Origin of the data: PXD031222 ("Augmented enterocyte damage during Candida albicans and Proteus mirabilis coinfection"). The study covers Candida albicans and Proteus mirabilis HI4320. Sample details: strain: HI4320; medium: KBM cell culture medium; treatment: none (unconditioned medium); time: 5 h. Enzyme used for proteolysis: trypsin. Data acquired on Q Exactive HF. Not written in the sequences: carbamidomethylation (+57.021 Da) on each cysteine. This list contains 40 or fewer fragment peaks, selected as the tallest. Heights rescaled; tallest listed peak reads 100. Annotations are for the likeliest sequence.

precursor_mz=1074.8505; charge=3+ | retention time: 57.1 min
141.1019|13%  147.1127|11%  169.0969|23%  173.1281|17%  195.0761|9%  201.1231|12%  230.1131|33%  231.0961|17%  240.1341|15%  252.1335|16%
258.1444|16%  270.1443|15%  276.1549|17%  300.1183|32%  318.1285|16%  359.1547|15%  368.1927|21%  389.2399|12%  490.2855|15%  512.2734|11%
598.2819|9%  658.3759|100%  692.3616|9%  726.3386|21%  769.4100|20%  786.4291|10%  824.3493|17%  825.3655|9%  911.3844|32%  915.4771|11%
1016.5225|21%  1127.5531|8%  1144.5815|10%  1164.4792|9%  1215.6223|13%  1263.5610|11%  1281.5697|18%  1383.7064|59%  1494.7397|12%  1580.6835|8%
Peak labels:
| m/z | ion |
|---|---|
| 147.1127 | y1 |
| 276.1549 | y2 |
| 389.2399 | y3 |
| 490.2855 | y4 |
| 658.3759 | y6 |
| 786.4291 | y7 |
| 915.4771 | y8 |
| 1016.5225 | y9 |
| 1144.5815 | y10 |
| 1215.6223 | y11 |
| 1383.7064 | y13 |
| 692.3616 | y13²⁺ |
| 230.1131 | b2 |
| 359.1547 | b3 |
| 824.3493 | b7 |
| 911.3844 | b8 |
| 1281.5697 | b12 |
| 258.1444 | y2-H2O |
| 769.4100 | y7-NH3 |
| 1127.5531 | y10-NH3 |
| 1494.7397 | y14-NH3 |
| 1164.4792 | b11-H2O |
| 1263.5610 | b12-H2O |
| 1580.6835 | b15-H2O |
| 141.1019 | PA-CO internal |
| 169.0969 | PA internal |
| 173.1281 | VT-CO internal |
| 201.1231 | VT internal |
| 231.0961 | TE internal |
| 240.1341 | PAA internal |
| 252.1335 | PAT-H2O internal |
| 270.1443 | PAT internal |
| 300.1183 | TES-H2O internal |
| 318.1285 | TES internal |
| 368.1927 | QPAA internal |
| 512.2734 | PATIE internal |
| 598.2819 | PAAQTE internal |
Top candidate: TQEQAEHSPSSVTESIQPAAQTEQPATIEK
Assignment confidence: 0.99
Mods: none
Monoisotopic mass: 3221.5324 Da
Precursor mass error: -0.8 ppm
Explained intensity: 95%
Backbone bonds with an ion: 16 of 29
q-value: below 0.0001
Source protein: Chemotaxis protein CheA (cheA, B4EYQ3)
Taxon: Proteus mirabilis
Precursor neutral mass: 3221.530 Da